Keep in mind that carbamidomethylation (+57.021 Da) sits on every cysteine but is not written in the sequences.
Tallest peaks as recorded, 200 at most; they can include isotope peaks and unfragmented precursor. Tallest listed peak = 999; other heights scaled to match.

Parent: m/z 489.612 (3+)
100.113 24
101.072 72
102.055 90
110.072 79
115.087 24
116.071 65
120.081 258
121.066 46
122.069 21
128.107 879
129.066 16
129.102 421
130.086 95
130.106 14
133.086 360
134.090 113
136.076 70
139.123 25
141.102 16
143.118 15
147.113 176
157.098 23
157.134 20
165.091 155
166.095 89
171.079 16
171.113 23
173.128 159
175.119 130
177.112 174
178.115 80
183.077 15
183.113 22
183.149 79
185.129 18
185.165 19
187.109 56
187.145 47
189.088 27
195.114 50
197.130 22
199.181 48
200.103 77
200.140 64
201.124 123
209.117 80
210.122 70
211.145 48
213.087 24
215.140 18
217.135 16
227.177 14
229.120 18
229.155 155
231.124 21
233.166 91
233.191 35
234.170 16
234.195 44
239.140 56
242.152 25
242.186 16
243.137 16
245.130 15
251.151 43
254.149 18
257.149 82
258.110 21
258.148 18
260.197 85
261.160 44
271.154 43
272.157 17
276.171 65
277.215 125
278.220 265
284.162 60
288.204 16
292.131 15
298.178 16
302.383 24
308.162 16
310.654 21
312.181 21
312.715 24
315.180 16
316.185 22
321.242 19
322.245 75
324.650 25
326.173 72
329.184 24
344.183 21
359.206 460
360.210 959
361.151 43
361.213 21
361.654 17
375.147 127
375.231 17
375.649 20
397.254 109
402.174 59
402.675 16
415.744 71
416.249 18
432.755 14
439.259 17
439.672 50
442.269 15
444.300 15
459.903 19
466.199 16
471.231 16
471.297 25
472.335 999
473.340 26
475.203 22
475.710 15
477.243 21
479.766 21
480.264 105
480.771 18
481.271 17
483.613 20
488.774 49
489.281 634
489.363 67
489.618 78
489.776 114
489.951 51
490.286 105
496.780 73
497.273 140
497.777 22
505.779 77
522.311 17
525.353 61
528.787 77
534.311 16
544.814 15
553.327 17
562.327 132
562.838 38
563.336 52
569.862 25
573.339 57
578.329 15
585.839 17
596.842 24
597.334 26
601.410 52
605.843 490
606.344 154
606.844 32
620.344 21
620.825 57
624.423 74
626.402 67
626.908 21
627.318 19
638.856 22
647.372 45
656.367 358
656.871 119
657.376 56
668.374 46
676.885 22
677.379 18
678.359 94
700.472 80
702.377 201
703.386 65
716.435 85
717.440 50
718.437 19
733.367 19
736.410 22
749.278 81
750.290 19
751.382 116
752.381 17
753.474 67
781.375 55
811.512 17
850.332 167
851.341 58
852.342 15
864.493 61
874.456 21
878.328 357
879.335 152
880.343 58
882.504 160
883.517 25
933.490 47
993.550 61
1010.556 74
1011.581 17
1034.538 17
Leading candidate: [Acetyl]-ITSLQEEVKHLK [0.99]
Mods: acetylation on the N-terminus
Elemental formula: C65H111N17O21
Matched intensity: 31%
Protein match: Rho-associated protein kinase 1 (ROCK1, Q13464)
Species: Homo sapiens
Order not fixed by the main ion series: none
Peak identities: 101.072 [imm(Q)], 102.055 [imm(E)], 110.072 [imm(H)], 128.107 [a1], 129.102 [y1-H2O], 130.086 [y1-NH3], 130.106 [y1-H2O 13C], 147.113 [y1], 229.155 [a2], 239.140 [b2-H2O], 242.186 [y2-H2O], 257.149 [b2], 260.197 [y2], 312.715 [y5²⁺], 316.185 [a3], 326.173 [b3-H2O], 329.184 [int(SLQ)], 344.183 [b3], 397.254 [y3], 432.755 [y7-H2O²⁺], 439.259 [b4-H2O], 483.613 [parent-H2O³⁺], 496.780 [y8-H2O²⁺], 497.273 [y8-NH3²⁺], 497.777 [y8-NH3²⁺ 13C], 505.779 [y8²⁺], 525.353 [y4], 553.327 [y9-H2O²⁺], 562.327 [y9²⁺], 596.842 [y10-H2O²⁺], 597.334 [y10-NH3²⁺], 605.843 [y10²⁺], 606.344 [y10²⁺ 13C], 606.844 [y10²⁺ 13C2], 624.423 [y5], 647.372 [y11-H2O²⁺], 656.367 [y11²⁺], 656.871 [y11²⁺ 13C], 657.376 [y11²⁺ 13C2], 753.474 [y6], 864.493 [y7-H2O], 882.504 [y7], 993.550 [y8-NH3], 1010.556 [y8]

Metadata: Species of origin: Homo sapiens. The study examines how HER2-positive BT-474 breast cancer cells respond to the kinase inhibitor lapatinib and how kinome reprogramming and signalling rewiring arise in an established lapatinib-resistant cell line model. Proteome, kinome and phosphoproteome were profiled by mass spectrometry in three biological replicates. The sample: material: cultured breast cancer cells. Proteins were subjected to digestion with trypsin. The fragmentation method was HCD.